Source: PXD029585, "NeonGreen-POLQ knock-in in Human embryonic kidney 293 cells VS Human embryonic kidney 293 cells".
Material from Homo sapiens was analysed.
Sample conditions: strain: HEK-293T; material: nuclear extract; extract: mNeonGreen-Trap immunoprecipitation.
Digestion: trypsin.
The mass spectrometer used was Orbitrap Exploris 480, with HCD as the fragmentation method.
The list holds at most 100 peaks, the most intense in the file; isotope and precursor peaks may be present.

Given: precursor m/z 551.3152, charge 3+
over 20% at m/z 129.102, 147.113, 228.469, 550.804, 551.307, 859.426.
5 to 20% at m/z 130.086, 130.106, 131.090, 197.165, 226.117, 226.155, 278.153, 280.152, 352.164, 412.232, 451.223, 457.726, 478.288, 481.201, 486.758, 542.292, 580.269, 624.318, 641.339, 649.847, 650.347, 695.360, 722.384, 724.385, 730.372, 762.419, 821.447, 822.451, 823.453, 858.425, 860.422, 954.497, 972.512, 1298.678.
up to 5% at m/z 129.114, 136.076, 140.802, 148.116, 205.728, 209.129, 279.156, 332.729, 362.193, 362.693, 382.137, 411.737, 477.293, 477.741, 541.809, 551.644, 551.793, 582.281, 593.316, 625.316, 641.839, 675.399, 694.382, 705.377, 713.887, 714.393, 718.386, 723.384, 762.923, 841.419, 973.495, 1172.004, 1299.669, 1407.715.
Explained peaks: 147.113: y1 +K, 718.386: y5, 1298.678: y10, 649.847: y10 2+, 713.887: y11 2+ +K, 762.419: y12 2+ +P, 226.155: b2 +KP, 129.102: y1-H2O, 130.086: y1-NH3, 705.377: y11-NH3 2+, 209.129: b2-NH3, 130.106: y1-H2O isotope, 131.090: y1-NH3 isotope, 148.116: y1 isotope, 650.347: y10 2+ isotope, 714.393: y11 2+ isotope, 762.923: y12 2+ isotope
First choice: KPKPQINQWKQEK
Chance of being right: 90%
Mods: none
Formula: C75H122N22O20
Share of listed intensity explained: 34%
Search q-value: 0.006
Source protein: RNA-binding protein 28 (RBM28, Q9NW13)
Protein positions: 696-708
Observed mass: 1650.924 Da